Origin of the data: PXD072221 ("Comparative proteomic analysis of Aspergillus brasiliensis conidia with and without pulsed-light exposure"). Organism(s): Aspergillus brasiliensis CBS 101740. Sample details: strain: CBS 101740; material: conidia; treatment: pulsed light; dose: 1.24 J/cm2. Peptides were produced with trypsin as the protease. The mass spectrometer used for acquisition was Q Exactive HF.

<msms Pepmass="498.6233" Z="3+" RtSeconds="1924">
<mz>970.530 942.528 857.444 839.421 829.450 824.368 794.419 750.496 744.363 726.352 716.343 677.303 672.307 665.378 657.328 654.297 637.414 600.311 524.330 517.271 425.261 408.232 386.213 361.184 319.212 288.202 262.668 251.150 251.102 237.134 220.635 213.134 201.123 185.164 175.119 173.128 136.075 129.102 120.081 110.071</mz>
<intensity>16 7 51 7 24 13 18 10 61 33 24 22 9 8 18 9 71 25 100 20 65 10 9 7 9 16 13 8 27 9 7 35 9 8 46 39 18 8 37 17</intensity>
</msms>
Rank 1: TRQVDGSLLVHIR (very strong)
Modified residues: none
Elemental formula: C64H112N22O19
Mass error: +0.4 ppm
Intensity explained: 74%
Bonds covered: 9 of 12
Protein: Nephrocystin 3-like N-terminal domain-containing protein (ASPBRDRAFT_211648, A0A1L9U3L0)
Residues: 915-927
Matched peaks:
110.07  immonium H
173.13  int(SL-CO)
175.12  y1
201.12  int(SL)
213.13  y3++
237.13  int(VH)
251.15  int(HI)
262.67  y4++
288.20  y2
319.21  y5++
386.21  b3
408.23  y3-NH3
425.26  y3
524.33  y4
600.31  b5
637.41  y5
657.33  b6
726.35  b7-H2O
744.36  b7
750.50  y6
829.45  a8
857.44  b8
970.53  b9
Looks chimeric with: AHGGYSVFC[+57.0215]GVGER [z=3] - y3 361.18, y5 517.27, b7 672.31, y6 677.30, y7 824.37